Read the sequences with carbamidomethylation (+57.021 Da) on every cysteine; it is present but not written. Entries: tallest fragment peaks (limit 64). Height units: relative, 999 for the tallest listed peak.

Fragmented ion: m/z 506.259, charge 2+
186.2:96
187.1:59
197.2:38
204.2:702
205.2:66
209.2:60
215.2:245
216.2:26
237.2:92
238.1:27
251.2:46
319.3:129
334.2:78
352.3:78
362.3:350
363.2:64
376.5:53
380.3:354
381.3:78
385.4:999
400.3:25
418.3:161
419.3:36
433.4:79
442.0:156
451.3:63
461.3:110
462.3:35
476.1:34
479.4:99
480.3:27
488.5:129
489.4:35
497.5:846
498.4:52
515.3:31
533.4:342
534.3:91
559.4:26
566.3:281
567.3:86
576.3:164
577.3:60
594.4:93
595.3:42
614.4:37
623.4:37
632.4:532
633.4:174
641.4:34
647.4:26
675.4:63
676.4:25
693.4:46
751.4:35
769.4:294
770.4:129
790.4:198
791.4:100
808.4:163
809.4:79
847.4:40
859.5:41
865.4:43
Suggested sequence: ELHVDVDGK 99%
PTMs: none
Elemental formula: C43H70N12O16
Intensity explained: 87%
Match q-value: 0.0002
Observed mass: 1010.503 Da
Stretches of unproven order: none
Peak identities:
y2-H2O	186.2
y2	204.2
a2	215.2
y3	319.3
a3	352.3
b3-H2O	362.3
b3-H2O isotope	363.2
b3	380.3
b3 isotope	381.3
y7^2+	385.4
y4-H2O	400.3
y4	418.3
y4 isotope	419.3
y8^2+	442.0
a4	451.3
b4-H2O	461.3
b4-H2O isotope	462.3
b4	479.4
b4 isotope	480.3
precursor-H2O^2+	497.5
y5-H2O	515.3
y5	533.4
y5 isotope	534.3
a5	566.3
b5-H2O	576.3
b5-H2O isotope	577.3
b5	594.4
b5 isotope	595.3
y6-H2O	614.4
y6	632.4
y6 isotope	633.4
b6-H2O	675.4
b6-H2O isotope	676.4
b6	693.4
y7-H2O	751.4
y7	769.4
y7 isotope	770.4
b7-H2O	790.4
b7-H2O isotope	791.4
b7	808.4
b7 isotope	809.4
b8-H2O	847.4
b8	865.4

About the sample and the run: Recorded for this sample: organism: enrichment culture (Acetobacterium wieringae and Comamonas sp.); material: cells; medium: H2/bicarbonate minimal medium; treatment: isoprene; time: 10 days. Digestion was done with trypsin. Recorded with HCD fragmentation (instrument: Orbitrap Fusion Lumos). Fragments were measured at unit resolution, so match them within 0.5 m/z.